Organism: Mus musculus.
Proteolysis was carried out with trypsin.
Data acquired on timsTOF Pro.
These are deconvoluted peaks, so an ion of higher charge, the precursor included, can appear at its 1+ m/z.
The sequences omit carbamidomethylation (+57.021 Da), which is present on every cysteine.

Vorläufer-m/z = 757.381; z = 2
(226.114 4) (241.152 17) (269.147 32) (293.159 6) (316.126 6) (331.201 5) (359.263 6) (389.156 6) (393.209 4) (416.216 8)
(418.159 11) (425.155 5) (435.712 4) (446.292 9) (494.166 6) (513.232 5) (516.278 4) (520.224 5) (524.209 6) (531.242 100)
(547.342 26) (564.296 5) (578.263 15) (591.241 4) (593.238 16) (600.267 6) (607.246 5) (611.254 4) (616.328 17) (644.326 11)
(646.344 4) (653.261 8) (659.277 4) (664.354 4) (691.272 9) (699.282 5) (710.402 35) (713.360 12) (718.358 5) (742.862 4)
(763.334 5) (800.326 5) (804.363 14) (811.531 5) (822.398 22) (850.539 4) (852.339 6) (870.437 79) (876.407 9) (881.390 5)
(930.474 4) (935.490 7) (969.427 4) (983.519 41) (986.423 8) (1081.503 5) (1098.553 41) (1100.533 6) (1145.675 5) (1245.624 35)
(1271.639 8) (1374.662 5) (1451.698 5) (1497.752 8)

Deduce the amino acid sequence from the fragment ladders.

The precursor at m/z 757.381, charge 2+, has a neutral mass of 1512.747 Da.

y ladder, starting at 19.018 for water plus a proton, read from the C-terminus:
y(n) 359.263: +340.245 = a gap of unknown composition
y(n) 446.292: +87.029 = S
y(n) 547.342: +101.050 = T
y(n) 710.402: +163.060 = Y
y(n) 870.437: +160.035 = C(+57.02)
y(n) 983.519: +113.082 = L/I
y(n) 1098.553: +115.034 = D
y(n) 1245.624: +147.071 = F
y(n) 1374.662: +129.038 = E
Difference between MH+ and the last y ion: 139.09 = L/I with the terminal +26.02

b ladder from the N-terminus, baseline proton = 1.007:
b(n) 269.147: +268.140 = a gap of unknown composition
b(n) 416.216: +147.069 = F
b(n) 531.242: +115.026 = D
b(n) 644.326: +113.084 = L/I
b(n) 804.363: +160.037 = C(+57.02)

Result: (+26.02)-LEFDLCYTS<gap 340.245>, incomplete where a mass is shown. Leu and Ile weigh the same, so both are written L.

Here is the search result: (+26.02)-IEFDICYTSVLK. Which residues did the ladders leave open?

Gap 340.245 -> VLK (340.247)
Calculated mass 1512.753 Da; observed 1512.747 Da.

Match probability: 85%
Peaks accounted for:
y3 359.263
y4 446.292
y5 547.342
y6 710.402
y7 870.437
y8 983.519
y9 1098.553
y10 1245.624
y11 1374.662
b2 269.147
b3 416.216
b4 531.242
b5 644.326
b6 804.363
y9-NH3 1081.503
b4-H2O 513.232
a2 241.152
a5 616.328